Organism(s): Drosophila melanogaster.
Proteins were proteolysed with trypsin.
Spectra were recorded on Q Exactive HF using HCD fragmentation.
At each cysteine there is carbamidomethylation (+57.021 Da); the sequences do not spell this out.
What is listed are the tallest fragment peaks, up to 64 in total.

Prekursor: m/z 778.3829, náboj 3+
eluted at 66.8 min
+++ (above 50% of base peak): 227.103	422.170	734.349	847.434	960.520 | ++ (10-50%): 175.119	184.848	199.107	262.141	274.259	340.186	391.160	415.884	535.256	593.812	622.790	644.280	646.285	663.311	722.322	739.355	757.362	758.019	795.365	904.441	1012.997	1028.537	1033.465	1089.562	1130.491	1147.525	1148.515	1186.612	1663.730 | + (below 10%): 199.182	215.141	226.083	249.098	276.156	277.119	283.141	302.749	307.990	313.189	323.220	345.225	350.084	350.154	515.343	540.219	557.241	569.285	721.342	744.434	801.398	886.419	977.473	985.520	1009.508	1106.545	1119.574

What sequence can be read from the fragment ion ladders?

The precursor ion (m/z 778.3829, charge 3+) has a neutral mass of 2332.127 Da.

y ladder as read from the C-terminus, with water plus a proton (19.018) as the base:
y2 262.141: +243.123 = possibly D + K, or R + S (order not shown)
y3 422.170: +160.029 = C(+57.02)
y4 535.256: +113.086 = L/I
y5 663.311: +128.055 = Q
y6 734.349: +71.038 = A
y7 847.434: +113.085 = L/I
y8 960.520: +113.086 = L/I
y9 1089.562: +129.042 = E
y10 1186.612: +97.050 = P
Beyond the last y ion, up to the whole peptide (MH+): 1146.52 = a gap (residues unknown)

b ladder (N-terminus first), start = proton (1.007):
b ion 557.241: +556.234 = a gap (residues unknown)
b ion 644.280: +87.039 = S
b ion 757.362: +113.082 = L/I
b ion 904.441: +147.079 = F
b ion 1033.465: +129.024 = E
b ion 1147.525: +114.060 = N

That gives <556.234>SLFENPELLAQLC<243.123>; these steps do not settle the rest. Mass does not tell L from I, so L stands for either.

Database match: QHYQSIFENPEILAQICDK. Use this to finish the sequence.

556.234 Da is QHYQ, whose residues add up to 556.239.
243.123 Da is DK, whose residues add up to 243.122.
Peptide mass: 2332.116 Da (calculated).

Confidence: secure, 99%
Peak identities: 734.349 y6, 227.103 internal-PE, 847.434 y7, 960.520 y8, 422.170 y3, 1186.612 y10, 535.256 y4, 1130.491 b9-NH3, 757.362 b6, 739.355 b6-H2O, 1147.525 b9, 904.441 b7, 663.311 y5, 199.107 internal-PE-CO, 340.186 internal-PEI, 1033.465 b8, 646.285 y5-NH3, 391.160 internal-FEN, 1089.562 y9, 262.141 y2, 644.280 b5, 622.790 b10++, 593.812 y10++, 249.098 b2-NH3, 540.219 b4-NH3, 313.189 internal-LAQ, 886.419 b7-H2O, 277.119 internal-FE, 557.241 b4